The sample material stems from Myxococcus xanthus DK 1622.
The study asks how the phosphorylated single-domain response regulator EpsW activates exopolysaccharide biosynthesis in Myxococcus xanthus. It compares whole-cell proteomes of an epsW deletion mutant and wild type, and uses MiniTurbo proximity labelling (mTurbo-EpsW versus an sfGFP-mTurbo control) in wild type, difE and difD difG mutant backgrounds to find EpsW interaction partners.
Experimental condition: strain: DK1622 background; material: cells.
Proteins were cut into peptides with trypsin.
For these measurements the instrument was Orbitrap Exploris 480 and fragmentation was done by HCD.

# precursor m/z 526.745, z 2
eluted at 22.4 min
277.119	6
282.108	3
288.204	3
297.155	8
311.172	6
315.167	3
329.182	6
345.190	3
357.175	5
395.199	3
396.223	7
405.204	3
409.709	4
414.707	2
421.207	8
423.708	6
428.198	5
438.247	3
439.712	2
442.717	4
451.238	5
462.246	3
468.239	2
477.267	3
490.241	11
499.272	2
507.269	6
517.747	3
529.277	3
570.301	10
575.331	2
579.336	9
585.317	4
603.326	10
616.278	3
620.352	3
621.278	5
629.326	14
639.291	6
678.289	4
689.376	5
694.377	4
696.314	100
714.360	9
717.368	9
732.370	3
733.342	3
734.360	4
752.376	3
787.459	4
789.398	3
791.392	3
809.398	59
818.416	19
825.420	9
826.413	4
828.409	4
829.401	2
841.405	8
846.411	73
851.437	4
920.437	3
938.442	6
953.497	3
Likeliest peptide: GGELGRFEMG
Posterior probability: 99%
Mods: none
Intensity explained: 62%
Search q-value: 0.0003
From protein: Phosphatidylserine decarboxylase proenzyme (psd, Q1D614)
Species: Myxococcus xanthus
Observed mass: 1051.475 Da
Marked peaks: 277.119 -> int. FE, 329.182 -> a4, 357.175 -> b4, 405.204 -> y7^2, 414.707 -> b8-H2O^2, 423.708 -> b8^2, 490.241 -> int. GRFE, 570.301 -> b6, 621.278 -> y5-H2O, 639.291 -> y5, 689.376 -> a7, 696.314 -> y6, 717.368 -> b7, 791.392 -> y7-H2O, 809.398 -> y7, 818.416 -> a8, 846.411 -> b8, 920.437 -> y8-H2O, 938.442 -> y8